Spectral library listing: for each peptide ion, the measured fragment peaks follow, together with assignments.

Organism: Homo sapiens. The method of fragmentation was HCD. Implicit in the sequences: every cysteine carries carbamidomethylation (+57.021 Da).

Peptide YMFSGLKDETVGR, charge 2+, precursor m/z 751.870
peak 114.175 / 2,
peak 120.081 / 21 <imm F>,
peak 129.102 / 14,
peak 130.730 / 2,
peak 133.272 / 2,
peak 136.076 / 24 <imm Y>,
peak 158.093 / 3 <y1-NH3>,
peak 170.868 / 2,
peak 175.118 / 14 <y1>,
peak 175.449 / 2,
peak 189.889 / 3,
peak 196.698 / 2,
peak 207.110 / 2 <internal-FS-CO>,
peak 209.787 / 3,
peak 219.113 / 65,
peak 221.792 / 3,
peak 232.140 / 7 <y2>,
peak 232.161 / 3,
peak 235.106 / 5 <internal-FS>,
peak 244.165 / 6,
peak 267.090 / 5,
peak 267.116 / 94 <a2>,
peak 292.129 / 4 <internal-FSG>,
peak 295.111 / 57 <b2>,
peak 358.207 / 5,
peak 377.218 / 4,
peak 387.549 / 4,
peak 402.714 / 6 <y7++>,
peak 432.256 / 21 <y4>,
peak 472.239 / 4,
peak 487.764 / 16 <y9++>,
peak 525.407 / 3,
peak 531.283 / 38 <y10++>,
peak 540.295 / 4,
peak 561.300 / 39 <y5>,
peak 604.816 / 100 <y11++>,
peak 648.328 / 4,
peak 670.335 / 32 <y12++>,
peak 671.328 / 11,
peak 676.324 / 53 <y6>,
peak 742.858 / 18 <parent-H2O++>,
peak 804.418 / 48 <y7>,
peak 917.504 / 15 <y8>,
peak 935.977 / 4,
peak 943.442 / 4,
peak 974.525 / 46 <y9>,
peak 1061.561 / 57 <y10>,
peak 1208.624 / 64 <y11>
Match probability: 99%

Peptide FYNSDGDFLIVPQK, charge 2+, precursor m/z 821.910
peak 115.087 / 2,
peak 120.081 / 44 <imm F>,
peak 129.102 / 2 <y1-H2O>,
peak 130.086 / 2 <y1-NH3>,
peak 136.076 / 33 <imm Y>,
peak 136.086 / 2,
peak 147.113 / 5 <y1>,
peak 174.088 / 2 <internal-NS-CO>,
peak 198.123 / 2 <internal-PQ-CO>,
peak 202.082 / 7 <internal-NS>,
peak 226.119 / 27 <internal-PQ>,
peak 227.174 / 2 <internal-LI>,
peak 257.161 / 5 <y2-H2O>,
peak 258.144 / 5 <y2-NH3>,
peak 261.160 / 2 <internal-FL>,
peak 275.171 / 7 <y2>,
peak 278.113 / 3 <internal-YN>,
peak 283.144 / 53 <a2>,
peak 311.139 / 16 <b2>,
peak 337.187 / 6,
peak 354.215 / 5 <y3-H2O>,
peak 372.224 / 100 <y3>,
peak 374.243 / 2 <internal-FLI>,
peak 425.182 / 6 <b3>,
peak 433.207 / 5 <internal-GDFL>,
peak 434.226 / 2,
peak 453.281 / 1 <y4-H2O>,
peak 471.293 / 28 <y4>,
peak 489.157 / 2,
peak 517.258 / 2,
peak 546.290 / 2,
peak 548.231 / 2,
peak 584.374 / 7 <y5>,
peak 617.250 / 2,
peak 635.264 / 4,
peak 661.321 / 2,
peak 697.460 / 3 <y6>,
peak 714.273 / 1,
peak 732.285 / 4,
peak 748.348 / 4,
peak 749.307 / 2,
peak 761.374 / 2,
peak 764.253 / 2,
peak 782.265 / 2 <b7-NH3>,
peak 844.521 / 6,
peak 845.384 / 2,
peak 845.535 / 2,
peak 862.414 / 2,
peak 895.352 / 2,
peak 925.439 / 2,
peak 929.323 / 2 <b8-NH3>,
peak 944.439 / 2,
peak 961.479 / 2,
peak 1016.585 / 9 <y9>,
peak 1017.575 / 5,
peak 1042.416 / 3 <b9-NH3>,
peak 1131.587 / 6,
peak 1132.606 / 5,
peak 1155.499 / 2 <b10-NH3>,
peak 1218.638 / 9 <y11>,
peak 1315.635 / 4,
peak 1316.657 / 2,
peak 1332.682 / 11 <y12>,
peak 1333.667 / 11
Match probability: 99%

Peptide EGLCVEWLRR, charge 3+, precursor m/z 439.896
peak 110.071 / 14,
peak 112.087 / 7 <imm R-NH3>,
peak 120.081 / 8,
peak 129.066 / 4,
peak 129.102 / 9,
peak 131.118 / 6,
peak 133.043 / 30 <imm C(cam)>,
peak 136.076 / 5,
peak 141.066 / 7,
peak 143.118 / 9,
peak 159.091 / 8 <imm W>,
peak 169.060 / 19 <b2-H2O>,
peak 175.119 / 27 <y1>,
peak 186.087 / 15,
peak 199.071 / 10,
peak 201.123 / 6,
peak 209.103 / 4,
peak 215.084 / 5,
peak 217.081 / 10,
peak 225.650 / 15,
peak 232.111 / 22,
peak 239.647 / 14,
peak 253.166 / 10,
peak 254.151 / 7,
peak 260.106 / 7,
peak 268.158 / 13,
peak 270.192 / 9,
peak 276.671 / 42,
peak 282.144 / 6 <b3-H2O>,
peak 299.170 / 6,
peak 315.695 / 26 <y4++>,
peak 318.190 / 42,
peak 323.182 / 5,
peak 324.193 / 6,
peak 327.129 / 5,
peak 328.113 / 14,
peak 332.187 / 53,
peak 341.229 / 4,
peak 351.166 / 6,
peak 368.107 / 7,
peak 371.211 / 7 <y5-H2O++>,
peak 374.197 / 5,
peak 380.216 / 39 <y5++>,
peak 382.711 / 14,
peak 385.134 / 12,
peak 387.704 / 5,
peak 388.197 / 12,
peak 396.708 / 29,
peak 422.706 / 8,
peak 426.227 / 6,
peak 427.277 / 4 <y3-NH3>,
peak 429.750 / 67 <y6++>,
peak 431.217 / 14,
peak 431.712 / 33,
peak 450.292 / 13,
peak 478.287 / 45,
peak 501.253 / 16 <y7-NH3++>,
peak 509.765 / 100 <y7++>,
peak 535.309 / 25,
peak 566.308 / 13 <y8++>,
peak 594.817 / 12 <y9++>,
peak 613.354 / 11 <y4-NH3>,
peak 663.366 / 13,
peak 742.397 / 11 <y5-NH3>
Match probability: 99%

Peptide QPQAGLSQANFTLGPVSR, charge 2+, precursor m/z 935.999
peak 111.814 / 2,
peak 120.083 / 3 <imm F>,
peak 127.088 / 2 <internal-GP-CO>,
peak 136.078 / 2,
peak 138.057 / 2,
peak 155.084 / 3 <internal-GP>,
peak 175.121 / 13 <y1>,
peak 176.581 / 2,
peak 180.116 / 4,
peak 181.099 / 3,
peak 191.084 / 3,
peak 198.127 / 3 <a2>,
peak 200.105 / 5 <internal-QA>,
peak 201.127 / 2 <internal-LS>,
peak 208.111 / 56 <b2-H2O>,
peak 209.095 / 6 <b2-NH3>,
peak 216.100 / 4 <internal-SQ>,
peak 226.121 / 6 <b2>,
peak 231.101 / 3,
peak 257.128 / 5 <internal-QAG>,
peak 262.154 / 19 <y2>,
peak 282.104 / 3,
peak 337.155 / 73 <b3-NH3>,
peak 337.873 / 2,
peak 354.182 / 6 <b3>,
peak 376.154 / 3,
peak 380.197 / 3,
peak 408.193 / 42 <b4-NH3>,
peak 441.252 / 4 <y4-NH3>,
peak 451.271 / 3,
peak 458.281 / 21 <y4>,
peak 459.276 / 4,
peak 465.216 / 100 <b5-NH3>,
peak 498.273 / 4 <y5-NH3>,
peak 515.300 / 65 <y5>,
peak 550.304 / 12,
peak 578.304 / 18 <b6-NH3>,
peak 628.385 / 26 <y6>,
peak 665.340 / 5 <b7-NH3>,
peak 729.435 / 24 <y7>,
peak 864.432 / 10 <b9-NH3>,
peak 872.474 / 5,
peak 876.507 / 22 <y8>,
peak 910.926 / 4,
peak 926.996 / 67 <parent-H2O++>,
peak 990.552 / 35 <y9>,
peak 1061.586 / 43 <y10>,
peak 1125.557 / 5 <b11-NH3>,
peak 1172.621 / 4 <y11-NH3>,
peak 1189.650 / 31 <y11>,
peak 1259.659 / 5 <y12-NH3>,
peak 1276.682 / 70 <y12>,
peak 1389.770 / 13 <y13>,
peak 1446.795 / 36 <y14>,
peak 1517.836 / 10 <y15>,
peak 1518.835 / 14 <y15 iso1>,
peak 1628.847 / 6 <y16-NH3>,
peak 1645.911 / 18,
peak 1646.891 / 16,
peak 1647.863 / 10
Match probability: 99%

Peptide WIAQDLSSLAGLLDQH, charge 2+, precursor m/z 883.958
peak 110.072 / 21 <imm H>,
peak 117.058 / 3,
peak 130.066 / 14,
peak 132.081 / 12,
peak 143.118 / 3,
peak 144.081 / 16,
peak 156.077 / 23 <y1>,
peak 159.092 / 37 <imm W>,
peak 170.061 / 6,
peak 183.113 / 3,
peak 187.087 / 15,
peak 188.088 / 3,
peak 196.111 / 3,
peak 200.104 / 6 <internal-AQ>,
peak 200.144 / 26,
peak 210.128 / 8,
peak 221.104 / 4,
peak 227.155 / 17,
peak 229.119 / 3 <internal-DL>,
peak 244.094 / 6 <internal-QD>,
peak 248.115 / 14,
peak 249.099 / 18,
peak 255.150 / 73,
peak 266.125 / 5 <y2-H2O>,
peak 267.109 / 21 <y2-NH3>,
peak 272.176 / 100 <a2>,
peak 283.145 / 4,
peak 284.136 / 12 <y2>,
peak 287.859 / 3,
peak 295.294 / 3,
peak 300.171 / 24 <b2>,
peak 315.131 / 24 <internal-AQD>,
peak 326.186 / 5,
peak 354.181 / 4,
peak 357.175 / 6 <internal-QDL>,
peak 371.209 / 5 <b3>,
peak 399.162 / 16 <y3>,
peak 400.217 / 4,
peak 411.463 / 3,
peak 428.215 / 4 <internal-IAQD>,
peak 434.497 / 3,
peak 512.247 / 17 <y4>,
peak 519.696 / 4,
peak 597.272 / 15 <b5-NH3>,
peak 598.320 / 4,
peak 614.293 / 6 <b5>,
peak 624.360 / 13,
peak 682.354 / 36 <y6>,
peak 683.903 / 4,
peak 697.896 / 13,
peak 753.389 / 29 <y7>,
peak 811.465 / 4,
peak 848.465 / 5 <y8-H2O>,
peak 866.477 / 7 <y8>,
peak 953.507 / 7 <y9>,
peak 1040.522 / 24,
peak 1041.550 / 5,
peak 1082.661 / 5,
peak 1091.688 / 4,
peak 1110.640 / 7,
peak 1153.623 / 7 <y11>,
peak 1268.649 / 5 <y12>,
peak 1269.655 / 5 <y12 iso1>,
peak 1467.729 / 8
Match probability: 99%

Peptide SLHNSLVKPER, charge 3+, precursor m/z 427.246
peak 110.072 / 30 <imm H>,
peak 129.103 / 62,
peak 136.077 / 7,
peak 173.130 / 67 <a2>,
peak 175.120 / 22 <y1>,
peak 183.078 / 4,
peak 200.104 / 4,
peak 201.110 / 10 <y3++>,
peak 201.126 / 6 <b2>,
peak 202.083 / 2 <internal-NS>,
peak 207.089 / 3,
peak 225.111 / 5,
peak 227.104 / 3 <internal-PE>,
peak 251.152 / 2 <internal-LH>,
peak 252.111 / 16 <internal-HN>,
peak 256.647 / 4 <y4-NH3++>,
peak 265.121 / 4,
peak 265.160 / 6 <y4++>,
peak 284.011 / 8,
peak 304.165 / 8 <y2>,
peak 312.679 / 13,
peak 315.169 / 6 <internal-NSL>,
peak 320.174 / 6 <b3-H2O>,
peak 338.185 / 7 <b3>,
peak 339.144 / 6 <internal-HNS>,
peak 360.539 / 54 <y9+++>,
peak 363.203 / 5,
peak 383.204 / 4 <y3-H2O>,
peak 384.191 / 5 <y3-NH3>,
peak 398.235 / 9 <y10+++>,
peak 401.217 / 100 <y3>,
peak 408.143 / 4,
peak 409.564 / 5,
peak 414.754 / 5 <y7++>,
peak 424.234 / 2 <a4>,
peak 434.218 / 5 <b4-H2O>,
peak 442.245 / 4,
peak 452.228 / 15 <b4>,
peak 463.263 / 4 <y8-NH3++>,
peak 471.775 / 23 <y8++>,
peak 509.999 / 2,
peak 512.285 / 4 <y4-NH3>,
peak 521.250 / 5 <b5-H2O>,
peak 523.295 / 4,
peak 529.314 / 33 <y4>,
peak 531.301 / 4 <y9-H2O++>,
peak 531.793 / 10 <y9-NH3++>,
peak 539.262 / 11 <b5>,
peak 540.307 / 73 <y9++>,
peak 541.301 / 6,
peak 551.295 / 11,
peak 561.338 / 6,
peak 596.799 / 4,
peak 624.350 / 5 <a6>,
peak 628.382 / 21 <y5>,
peak 634.336 / 14 <b6-H2O>,
peak 652.346 / 14 <b6>,
peak 741.471 / 6 <y6>,
peak 751.416 / 5 <b7>,
peak 789.455 / 6,
peak 828.501 / 18 <y7>,
peak 925.517 / 3 <y8-NH3>,
peak 942.540 / 15 <y8>,
peak 953.514 / 4
Match probability: 99%